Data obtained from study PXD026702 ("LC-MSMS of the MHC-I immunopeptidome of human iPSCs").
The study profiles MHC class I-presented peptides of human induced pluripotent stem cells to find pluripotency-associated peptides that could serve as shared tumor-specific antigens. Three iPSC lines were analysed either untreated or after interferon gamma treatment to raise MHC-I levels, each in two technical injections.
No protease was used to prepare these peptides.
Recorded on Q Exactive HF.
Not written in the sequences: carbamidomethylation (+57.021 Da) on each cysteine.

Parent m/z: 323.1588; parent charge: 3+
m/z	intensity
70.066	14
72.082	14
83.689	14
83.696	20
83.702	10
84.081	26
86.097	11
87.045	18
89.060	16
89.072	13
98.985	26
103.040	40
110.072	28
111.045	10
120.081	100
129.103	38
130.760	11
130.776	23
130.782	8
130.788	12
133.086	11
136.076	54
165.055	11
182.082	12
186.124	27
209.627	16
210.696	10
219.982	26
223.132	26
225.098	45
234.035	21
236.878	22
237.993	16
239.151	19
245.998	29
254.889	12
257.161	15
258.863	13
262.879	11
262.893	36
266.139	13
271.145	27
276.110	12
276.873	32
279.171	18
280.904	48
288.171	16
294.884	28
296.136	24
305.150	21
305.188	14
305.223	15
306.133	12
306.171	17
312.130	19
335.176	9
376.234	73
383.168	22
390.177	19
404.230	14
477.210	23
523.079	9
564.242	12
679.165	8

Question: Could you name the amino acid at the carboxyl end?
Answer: Tyrosine, Y.

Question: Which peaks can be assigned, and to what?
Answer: y1 +Y 182.082; y3 +HA 390.177; y4 +S 477.210; y5 +S 564.242; b2 +GK 186.124; b3 +A 257.161; b4 +F 404.230; b3-H2O 239.151; a4 376.234; internal-SHA 296.136; internal-SSH 312.130; internal-SSHA 383.168; immonium K-NH3 84.081; immonium H 110.072; immonium F 120.081; immonium Y 136.076

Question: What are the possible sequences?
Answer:
* GKAFSSHAY (confidence 99%)

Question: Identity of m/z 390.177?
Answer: m/z 390.177: y3, the last 3 residues (HAY), charge 1+.